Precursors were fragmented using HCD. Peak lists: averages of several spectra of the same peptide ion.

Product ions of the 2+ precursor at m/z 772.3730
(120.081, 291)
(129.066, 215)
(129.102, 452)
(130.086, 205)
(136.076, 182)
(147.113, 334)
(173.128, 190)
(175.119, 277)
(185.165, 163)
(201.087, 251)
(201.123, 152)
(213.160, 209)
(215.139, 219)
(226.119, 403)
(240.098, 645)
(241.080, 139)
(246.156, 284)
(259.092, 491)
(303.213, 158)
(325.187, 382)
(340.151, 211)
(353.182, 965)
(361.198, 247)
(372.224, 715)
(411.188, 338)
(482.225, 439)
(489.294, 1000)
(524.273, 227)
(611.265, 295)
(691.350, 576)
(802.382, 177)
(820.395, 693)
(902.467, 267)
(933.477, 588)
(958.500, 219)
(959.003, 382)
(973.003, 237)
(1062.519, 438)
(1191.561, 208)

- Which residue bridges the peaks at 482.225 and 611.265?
  The separation is 129.040, consistent with glutamate (E) at residue mass 129.043.

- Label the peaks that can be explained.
  147.113 y1 | 303.213 y2 | 489.294 y3 | 691.350 y5 | 820.395 y6 | 933.477 y7 | 1062.519 y8 | 1191.561 y9 | 240.098 b2 | 353.182 b3 | 482.225 b4 | 611.265 b5 | 129.102 y1-H2O | 130.086 y1-NH3 | 802.382 y6-H2O | 325.187 a3 | 241.080 int(EE-H2O) | 259.092 int(EE)

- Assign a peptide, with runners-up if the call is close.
  1) Q(-17.03)QLEELESDWRK, 99%

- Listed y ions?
  y1, y2, y3, y5, y6, y7, y8 and y9.

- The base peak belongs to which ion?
  Peak m/z 489.294 -> y3: the last 3 residues (WRK), charge 1+.